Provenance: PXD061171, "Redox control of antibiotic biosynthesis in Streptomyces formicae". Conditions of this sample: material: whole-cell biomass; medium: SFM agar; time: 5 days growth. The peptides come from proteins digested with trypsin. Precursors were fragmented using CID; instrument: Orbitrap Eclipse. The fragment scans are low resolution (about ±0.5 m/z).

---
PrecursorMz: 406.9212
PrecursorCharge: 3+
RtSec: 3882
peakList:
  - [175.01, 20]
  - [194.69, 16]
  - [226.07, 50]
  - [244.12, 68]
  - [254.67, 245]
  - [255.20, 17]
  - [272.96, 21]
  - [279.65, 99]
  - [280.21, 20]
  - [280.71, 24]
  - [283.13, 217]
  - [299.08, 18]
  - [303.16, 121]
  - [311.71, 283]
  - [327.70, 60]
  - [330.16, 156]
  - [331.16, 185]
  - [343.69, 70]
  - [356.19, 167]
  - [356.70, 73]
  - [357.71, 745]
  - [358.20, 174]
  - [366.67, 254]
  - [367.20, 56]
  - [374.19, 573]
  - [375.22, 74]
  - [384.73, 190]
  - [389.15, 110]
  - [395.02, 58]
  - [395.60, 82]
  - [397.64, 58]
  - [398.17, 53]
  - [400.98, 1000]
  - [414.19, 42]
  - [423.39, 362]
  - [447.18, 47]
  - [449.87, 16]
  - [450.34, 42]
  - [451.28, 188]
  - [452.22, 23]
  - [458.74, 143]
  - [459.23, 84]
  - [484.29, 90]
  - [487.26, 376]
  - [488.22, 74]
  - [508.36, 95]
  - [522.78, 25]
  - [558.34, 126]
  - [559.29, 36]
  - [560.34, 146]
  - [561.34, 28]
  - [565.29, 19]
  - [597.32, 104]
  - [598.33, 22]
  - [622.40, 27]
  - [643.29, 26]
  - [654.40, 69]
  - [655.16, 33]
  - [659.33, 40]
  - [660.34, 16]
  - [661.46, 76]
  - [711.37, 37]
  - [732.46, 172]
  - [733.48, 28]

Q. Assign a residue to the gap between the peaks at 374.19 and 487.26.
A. They sit 113.07 apart, and that matches leucine or isoleucine (L/I) (residue mass 113.08).

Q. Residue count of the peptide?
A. 9 residues in total.

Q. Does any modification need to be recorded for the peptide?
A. Yes. Mods: a TMTpro tag on the N-terminus.

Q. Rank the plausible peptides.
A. (+304.21)-AALTALAQR, 99%

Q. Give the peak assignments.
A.
244.12,y4++
279.65,y5++
303.16,y2
330.16,y6++
331.16,b4++
356.19,y3-H2O
357.71,b5-H2O++
366.67,b5++
374.19,y3
375.22,y3 13C
400.98,p-H2O+++
423.39,b6++
447.18,b2
458.74,b7++
487.26,y4
488.22,y4 13C
522.78,b8++
558.34,y5
559.29,y5 13C
560.34,b3
561.34,b3 13C
659.33,y6
660.34,y6 13C
661.46,b4
732.46,b5
733.48,b5 13C